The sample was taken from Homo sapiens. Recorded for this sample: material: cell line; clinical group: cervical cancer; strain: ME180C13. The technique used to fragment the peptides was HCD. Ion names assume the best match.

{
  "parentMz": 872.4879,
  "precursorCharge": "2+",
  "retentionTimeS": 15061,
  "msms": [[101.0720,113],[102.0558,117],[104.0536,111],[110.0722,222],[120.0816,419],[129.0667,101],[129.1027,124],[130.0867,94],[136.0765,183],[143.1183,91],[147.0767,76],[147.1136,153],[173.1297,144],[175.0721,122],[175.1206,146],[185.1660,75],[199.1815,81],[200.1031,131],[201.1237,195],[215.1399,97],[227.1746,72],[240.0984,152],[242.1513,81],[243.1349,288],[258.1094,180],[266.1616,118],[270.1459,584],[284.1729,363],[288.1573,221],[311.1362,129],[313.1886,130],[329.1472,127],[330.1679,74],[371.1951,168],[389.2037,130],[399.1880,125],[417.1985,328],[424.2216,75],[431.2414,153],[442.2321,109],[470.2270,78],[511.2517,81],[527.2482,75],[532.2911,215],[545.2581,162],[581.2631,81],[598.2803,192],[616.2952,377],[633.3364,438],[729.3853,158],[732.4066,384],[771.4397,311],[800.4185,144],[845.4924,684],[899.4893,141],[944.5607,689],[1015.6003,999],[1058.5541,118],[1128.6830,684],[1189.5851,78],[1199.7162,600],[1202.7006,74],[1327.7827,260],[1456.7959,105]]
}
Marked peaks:
- 147.11: y1
- 284.17: y2
- 431.24: y3
- 532.29: y4
- 633.34: y5
- 732.41: y6
- 845.49: y7
- 944.56: y8
- 1015.60: y9
- 1128.68: y10
- 1199.72: y11
- 1327.78: y12
- 175.07: b2
- 288.16: b3
- 417.20: b4
- 545.26: b5
- 616.30: b6
- 729.39: b7
- 800.42: b8
- 899.49: b9
- 129.10: y1-H2O
- 130.09: y1-NH3
- 266.16: y2-H2O
- 270.15: b3-H2O
- 399.19: b4-H2O
- 527.25: b5-H2O
- 598.28: b6-H2O
- 147.08: a2
- 389.20: a4
- 173.13: int. SL-CO
- 200.10: int. QA
- 201.12: int. SL
- 215.14: int. LE-CO
- 240.10: int. EQ-H2O
- 243.13: int. LE
- 258.11: int. EQ
- 311.14: int. EQA-H2O
- 313.19: int. QAL
- 329.15: int. EQA
- 330.17: int. SLE
- 371.20: int. LEQ
- 442.23: int. LEQA
- 101.07: Imm-Q
- 102.06: Imm-E
- 110.07: Imm-H
- 120.08: Imm-F
Peptide: SSLEQALAVLVTTFHK
Est. probability: 99%
PTMs: none
Theoretical neutral mass: 1742.9567 Da
Error: +2.6 ppm
Share of listed intensity explained: 86%
Backbone bonds with an ion: 14 of 15
Precursor neutral mass: 1742.961 Da
Order not shown by the fragments: none